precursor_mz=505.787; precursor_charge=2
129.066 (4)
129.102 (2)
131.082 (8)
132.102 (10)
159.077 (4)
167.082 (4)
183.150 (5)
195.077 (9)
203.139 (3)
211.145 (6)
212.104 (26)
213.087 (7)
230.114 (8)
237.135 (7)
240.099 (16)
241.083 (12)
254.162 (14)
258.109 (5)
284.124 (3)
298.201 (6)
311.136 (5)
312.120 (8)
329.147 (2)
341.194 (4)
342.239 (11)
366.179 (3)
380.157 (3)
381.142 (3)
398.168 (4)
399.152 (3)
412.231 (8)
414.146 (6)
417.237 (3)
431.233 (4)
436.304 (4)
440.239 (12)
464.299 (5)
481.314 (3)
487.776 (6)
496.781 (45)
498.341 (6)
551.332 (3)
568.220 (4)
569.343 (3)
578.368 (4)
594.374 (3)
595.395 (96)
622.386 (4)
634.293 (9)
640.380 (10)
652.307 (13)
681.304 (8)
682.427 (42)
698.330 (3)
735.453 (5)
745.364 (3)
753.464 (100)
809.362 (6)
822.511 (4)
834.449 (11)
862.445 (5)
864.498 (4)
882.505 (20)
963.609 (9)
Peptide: QEASPRPLL, probability 99%
Molecular formula: C44H75N13O14
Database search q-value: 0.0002
Protein match: Sickle tail protein homolog (KIAA1217, Q5T5P2)
Residues: 1708-1716
Species: Homo sapiens
Stretches of unproven order: P7-L8
Interpreted peaks:
132.102	y1
342.239	y3
498.341	y4
595.395	y5
298.201	y5++
682.427	y6
753.464	y7
882.505	y8
258.109	b2
329.147	b3
440.239	b8++
481.314	y4-NH3
578.368	y5-NH3
735.453	y7-H2O
864.498	y8-H2O
240.099	b2-H2O
241.083	b2-NH3
311.136	b3-H2O
312.120	b3-NH3
398.168	b4-H2O
399.152	b4-NH3
652.307	b6-NH3
862.445	b8-NH3
431.233	b8-H2O++
230.114	a2
496.781	prec-H2O++
131.082	internal-AS-CO
159.077	internal-AS
183.150	internal-PL-CO
211.145	internal-PL
254.162	internal-PR
341.194	internal-SPR
412.231	internal-ASPR
464.299	internal-PRPL

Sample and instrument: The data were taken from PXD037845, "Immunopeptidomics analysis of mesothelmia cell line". The sample comes from Homo sapiens. HLA class I immunopeptidome of a patient-derived epithelioid mesothelioma cell line, explored to find candidate tumor antigens (cancer testis antigens, endogenous retrovirus-derived and modified peptides) for vaccines. HLA-I peptides were immunoprecipitated from one cell line and fractionated into 10 pooled RP-HPLC fractions, each analysed by LC-MS/MS. No protease step here; the peptides were measured undigested. Spectra from Orbitrap Fusion.